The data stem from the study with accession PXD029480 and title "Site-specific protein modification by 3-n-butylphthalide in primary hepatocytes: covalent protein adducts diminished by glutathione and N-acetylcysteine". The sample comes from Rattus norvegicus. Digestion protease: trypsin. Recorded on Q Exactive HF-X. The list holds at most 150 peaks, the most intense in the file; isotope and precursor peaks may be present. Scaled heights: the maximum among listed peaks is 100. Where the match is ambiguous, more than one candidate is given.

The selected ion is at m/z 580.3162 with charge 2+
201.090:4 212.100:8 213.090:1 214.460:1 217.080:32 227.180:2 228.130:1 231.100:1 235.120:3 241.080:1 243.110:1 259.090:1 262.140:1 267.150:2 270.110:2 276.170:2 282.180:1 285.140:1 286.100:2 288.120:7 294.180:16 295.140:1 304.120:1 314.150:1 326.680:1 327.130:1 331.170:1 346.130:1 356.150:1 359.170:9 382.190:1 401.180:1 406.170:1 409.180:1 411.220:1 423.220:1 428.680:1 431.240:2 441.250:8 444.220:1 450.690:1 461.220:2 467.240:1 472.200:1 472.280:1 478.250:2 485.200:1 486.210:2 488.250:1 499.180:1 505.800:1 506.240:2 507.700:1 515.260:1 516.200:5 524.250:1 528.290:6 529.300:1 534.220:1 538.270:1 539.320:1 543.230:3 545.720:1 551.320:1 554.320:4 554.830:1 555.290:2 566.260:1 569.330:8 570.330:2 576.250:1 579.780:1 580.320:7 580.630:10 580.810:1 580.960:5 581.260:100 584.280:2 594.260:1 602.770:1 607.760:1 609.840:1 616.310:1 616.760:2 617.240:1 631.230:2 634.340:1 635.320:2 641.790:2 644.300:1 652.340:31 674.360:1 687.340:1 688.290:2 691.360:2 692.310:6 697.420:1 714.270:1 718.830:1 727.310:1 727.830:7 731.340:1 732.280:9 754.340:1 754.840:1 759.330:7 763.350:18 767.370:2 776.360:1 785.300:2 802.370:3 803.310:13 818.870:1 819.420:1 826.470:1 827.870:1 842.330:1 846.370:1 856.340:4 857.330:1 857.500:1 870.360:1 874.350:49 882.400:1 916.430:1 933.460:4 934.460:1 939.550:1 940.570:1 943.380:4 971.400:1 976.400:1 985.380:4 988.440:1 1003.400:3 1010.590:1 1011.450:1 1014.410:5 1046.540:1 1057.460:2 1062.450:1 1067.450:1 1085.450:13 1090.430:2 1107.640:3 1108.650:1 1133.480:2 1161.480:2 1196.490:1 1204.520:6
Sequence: ILNQYPHFK
Probability correct: 75%
Neutral mass: 1158.618 Da
Explained peaks: 294.18: y2, 580.32: precursor 2+, 528.29: y4, 933.46: y7, 276.17: y2-H2O, 431.24: y3, 691.36: y5, 934.46: y7 iso1, 515.26: y8-NH3 2+, 1046.54: y8, 916.43: y7-NH3, 819.42: y6, 467.24: y7 2+